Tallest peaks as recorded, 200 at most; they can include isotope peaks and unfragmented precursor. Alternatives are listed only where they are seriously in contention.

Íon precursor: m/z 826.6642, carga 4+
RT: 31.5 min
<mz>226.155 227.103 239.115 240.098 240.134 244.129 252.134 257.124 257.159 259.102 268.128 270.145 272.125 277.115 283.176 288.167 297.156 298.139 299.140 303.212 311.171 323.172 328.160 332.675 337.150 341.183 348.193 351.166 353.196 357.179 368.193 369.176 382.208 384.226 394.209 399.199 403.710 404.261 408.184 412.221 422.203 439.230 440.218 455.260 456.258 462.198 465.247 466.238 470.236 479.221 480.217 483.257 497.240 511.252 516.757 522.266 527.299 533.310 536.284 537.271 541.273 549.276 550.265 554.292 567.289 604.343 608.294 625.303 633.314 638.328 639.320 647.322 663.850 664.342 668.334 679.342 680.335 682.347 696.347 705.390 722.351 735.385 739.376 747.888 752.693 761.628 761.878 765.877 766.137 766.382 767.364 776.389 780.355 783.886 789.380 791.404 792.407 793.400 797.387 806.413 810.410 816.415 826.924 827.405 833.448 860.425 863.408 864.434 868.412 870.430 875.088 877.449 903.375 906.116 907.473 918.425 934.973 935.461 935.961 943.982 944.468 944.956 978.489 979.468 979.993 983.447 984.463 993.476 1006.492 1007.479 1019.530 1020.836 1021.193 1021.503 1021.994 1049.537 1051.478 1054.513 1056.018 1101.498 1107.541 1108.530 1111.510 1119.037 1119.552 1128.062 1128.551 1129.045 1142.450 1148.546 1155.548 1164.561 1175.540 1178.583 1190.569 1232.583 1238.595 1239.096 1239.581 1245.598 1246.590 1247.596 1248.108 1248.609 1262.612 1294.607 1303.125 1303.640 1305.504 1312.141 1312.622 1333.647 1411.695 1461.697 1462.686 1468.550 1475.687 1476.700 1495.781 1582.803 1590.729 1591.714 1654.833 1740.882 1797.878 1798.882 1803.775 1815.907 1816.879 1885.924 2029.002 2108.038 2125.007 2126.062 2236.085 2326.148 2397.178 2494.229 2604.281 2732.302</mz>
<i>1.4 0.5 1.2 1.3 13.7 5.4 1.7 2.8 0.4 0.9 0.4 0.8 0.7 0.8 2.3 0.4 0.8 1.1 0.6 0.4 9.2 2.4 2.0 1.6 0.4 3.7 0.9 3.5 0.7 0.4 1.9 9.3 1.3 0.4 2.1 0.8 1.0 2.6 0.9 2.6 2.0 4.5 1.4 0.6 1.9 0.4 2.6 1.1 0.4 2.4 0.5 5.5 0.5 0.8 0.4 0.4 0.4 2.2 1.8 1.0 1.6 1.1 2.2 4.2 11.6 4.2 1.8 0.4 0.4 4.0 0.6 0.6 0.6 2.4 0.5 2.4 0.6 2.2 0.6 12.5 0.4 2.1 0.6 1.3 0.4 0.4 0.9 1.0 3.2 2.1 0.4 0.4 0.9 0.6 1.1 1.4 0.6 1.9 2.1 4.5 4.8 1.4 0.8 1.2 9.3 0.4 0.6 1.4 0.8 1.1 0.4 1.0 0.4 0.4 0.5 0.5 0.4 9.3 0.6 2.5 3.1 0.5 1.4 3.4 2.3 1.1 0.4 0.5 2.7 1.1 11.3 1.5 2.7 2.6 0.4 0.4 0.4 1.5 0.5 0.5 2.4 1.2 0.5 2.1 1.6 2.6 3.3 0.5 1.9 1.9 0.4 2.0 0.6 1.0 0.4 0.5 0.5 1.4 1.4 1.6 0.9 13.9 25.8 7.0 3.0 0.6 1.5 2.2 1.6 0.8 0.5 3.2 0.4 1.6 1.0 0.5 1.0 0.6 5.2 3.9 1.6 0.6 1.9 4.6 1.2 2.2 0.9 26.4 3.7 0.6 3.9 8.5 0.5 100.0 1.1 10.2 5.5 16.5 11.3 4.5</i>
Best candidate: TAAPAAAQQPAAEPAAAPKEQANEWQTAETKR
Conf.: confident, 99%
Modified residues: none
Chemical formula: C141H223N43O49
Precursor mass error: -0.1 ppm
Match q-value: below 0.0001
Protein: Uncharacterized protein (SMACR_01977, A0A8S8ZPR4)
Protein positions: 354-385
Organism: Sordaria macrospora
Neutral mass: 3302.628 Da
Order taken from the database: T1-A3, P18-K19, N23-E24, K31-R32
Peaks accounted for: int(PK) = 226.155, int(EP) = 227.103, int(AAP) = 240.134, b(3) = 244.129, int(QQ) = 257.124, int(AAE) = 272.125, int(QPA) = 297.156, int(AEP) = 298.139, y(2) = 303.212, int(AAPA) = 311.171, b(4)-H2O = 323.172, int(AQQ) = 328.160, b(4) = 341.183, y(6)++ = 353.196, int(QPAA) = 368.193, int(PAAE) = 369.176, a(5) = 384.226, b(5)-H2O = 394.209, int(AAQQ) = 399.199, y(3) = 404.261, b(5) = 412.221, int(PAAAQ) = 439.230, a(6) = 455.260, b(6)-H2O = 465.247, b(6) = 483.257, y(4) = 533.310, b(7)-H2O = 536.284, b(7) = 554.292, int(PAAAQQ) = 567.289, y(5) = 604.343, b(8)-H2O = 664.342, int(PKEQAN) = 668.334, b(8) = 682.347, y(6) = 705.390, y(12)-H2O++ = 722.351, b(9) = 810.410, y(7)-NH3 = 816.415, y(7) = 833.448, b(10) = 907.473, y(16)-H2O++ = 934.973, y(16)-NH3++ = 935.461, y(16)-NH3++ M+1 = 935.961, y(16)++ = 943.982, b(11) = 978.489, y(18)-NH3++ = 1006.492, y(8) = 1019.530, y(29)+++ = 1020.836, b(22)++ = 1021.503, b(12) = 1049.537, y(19)-H2O++ = 1054.513, y(20)-H2O++ = 1119.037, y(20)++ = 1128.062, b(13) = 1178.583, y(22)-NH3++ = 1190.569, y(23)-H2O++ = 1238.595, y(23)-NH3++ = 1239.096, y(10)-NH3 = 1245.598, y(23)++ = 1247.596, y(23)++ M+1 = 1248.108, y(23)++ M+2 = 1248.609, y(10) = 1262.612, y(24)-NH3++ = 1303.125, y(11) = 1333.647, y(12) = 1461.697, y(13) = 1590.729, y(15)-H2O = 1797.878, y(15)-NH3 = 1798.882, y(15) = 1815.907, y(18) = 2029.002, y(19)-H2O = 2108.038, y(19) = 2126.062, y(21) = 2326.148, y(22) = 2397.178, y(23) = 2494.229, y(24)-H2O = 2604.281, y(25)-H2O = 2732.302

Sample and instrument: Taxon: Sordaria macrospora. Proteogenomics study refining the genome annotation of the model fungus Sordaria macrospora by combining database searches, six-frame translation and de novo peptide sequencing. Wild-type mycelium was grown in different media (BMM, CM, SWG) and for different times (2 to 7 days) to cover developmental and physiological states, including detection of A-to-I RNA editing events. Conditions of this sample: strain: R19027 (wild type); genotype: wild type; genome: PRJNA391581; material: mycelium; time: 7 days; medium: BMM liquid medium; method: trypsin digestion, pH 8. Protease: trypsin.